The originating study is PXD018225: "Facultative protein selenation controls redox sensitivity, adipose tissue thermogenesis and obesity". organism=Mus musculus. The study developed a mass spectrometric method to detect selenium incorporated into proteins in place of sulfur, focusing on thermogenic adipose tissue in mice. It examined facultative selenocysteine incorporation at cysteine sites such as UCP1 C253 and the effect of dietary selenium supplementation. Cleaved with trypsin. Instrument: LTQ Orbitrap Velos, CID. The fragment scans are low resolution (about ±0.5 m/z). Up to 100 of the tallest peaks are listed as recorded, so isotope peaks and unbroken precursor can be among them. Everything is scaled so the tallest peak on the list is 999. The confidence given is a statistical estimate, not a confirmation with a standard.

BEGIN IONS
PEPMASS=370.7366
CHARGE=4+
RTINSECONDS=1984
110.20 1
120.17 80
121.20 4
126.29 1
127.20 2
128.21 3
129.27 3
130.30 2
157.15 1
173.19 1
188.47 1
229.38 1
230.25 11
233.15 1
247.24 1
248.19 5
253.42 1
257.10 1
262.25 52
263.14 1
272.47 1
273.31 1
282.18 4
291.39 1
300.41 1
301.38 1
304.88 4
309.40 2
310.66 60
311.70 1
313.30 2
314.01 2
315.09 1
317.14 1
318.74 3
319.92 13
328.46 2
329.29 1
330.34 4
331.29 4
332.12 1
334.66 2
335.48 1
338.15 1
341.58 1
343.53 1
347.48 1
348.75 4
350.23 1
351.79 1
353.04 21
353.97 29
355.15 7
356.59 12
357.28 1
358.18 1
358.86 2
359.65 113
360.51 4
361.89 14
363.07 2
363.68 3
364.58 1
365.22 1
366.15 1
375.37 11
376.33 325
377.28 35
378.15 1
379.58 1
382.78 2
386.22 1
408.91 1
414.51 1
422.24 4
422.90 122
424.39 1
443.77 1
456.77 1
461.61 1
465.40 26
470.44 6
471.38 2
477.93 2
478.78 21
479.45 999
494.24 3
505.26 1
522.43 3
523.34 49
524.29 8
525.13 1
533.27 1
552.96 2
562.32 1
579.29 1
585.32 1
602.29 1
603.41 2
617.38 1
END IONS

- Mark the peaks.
  376.33 -> y1; 523.34 -> y2; 262.25 -> y2++; 422.90 -> b5++; 479.45 -> b6++; 120.17 -> Imm-F; 377.28 -> y1 iso1; 524.29 -> y2 iso1

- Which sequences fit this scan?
  1. (tmt)-HLHLNIFK(tmt)	0.95